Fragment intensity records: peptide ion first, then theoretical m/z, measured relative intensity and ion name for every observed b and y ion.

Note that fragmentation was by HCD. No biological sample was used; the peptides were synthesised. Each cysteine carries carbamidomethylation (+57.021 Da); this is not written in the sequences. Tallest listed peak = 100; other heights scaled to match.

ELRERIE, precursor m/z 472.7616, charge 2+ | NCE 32
148.060,11 y1
243.134,2 b2
261.145,4 y2
342.693,26 b5²⁺
351.698,16 y5²⁺
399.235,12 b3
408.240,100 y6²⁺
417.246,9 y3
528.278,5 b4
546.288,15 y4

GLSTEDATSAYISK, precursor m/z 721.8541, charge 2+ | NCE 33
147.113,26 y1
171.113,69 b2
234.145,75 y2
258.145,25 b3
347.229,42 y3
359.193,2 b4
385.208,3 y7²⁺
510.292,41 y4
581.329,23 y5
593.285,3 y11²⁺
668.361,50 y6
769.409,62 y7
840.446,53 y8
955.473,100 y9
1084.516,50 y10
1185.563,26 y11
1272.595,29 y12

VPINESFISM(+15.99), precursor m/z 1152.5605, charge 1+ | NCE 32
166.053,18 y1
197.128,49 b2
253.085,86 y2
310.213,23 b3
366.169,32 y3
424.255,51 b4
553.298,100 b5
640.330,60 b6
787.398,79 b7
900.483,60 b8
1053.492,18 y9

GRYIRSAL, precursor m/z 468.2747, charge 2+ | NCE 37
132.102,43 y1
203.139,14 y2
214.130,21 b2
323.693,46 b5²⁺
367.209,14 b6²⁺
377.193,14 b3
402.727,14 b7²⁺
439.764,4 y7²⁺
446.272,39 y4
490.277,32 b4
559.356,43 y5
722.420,100 y6
733.410,4 b6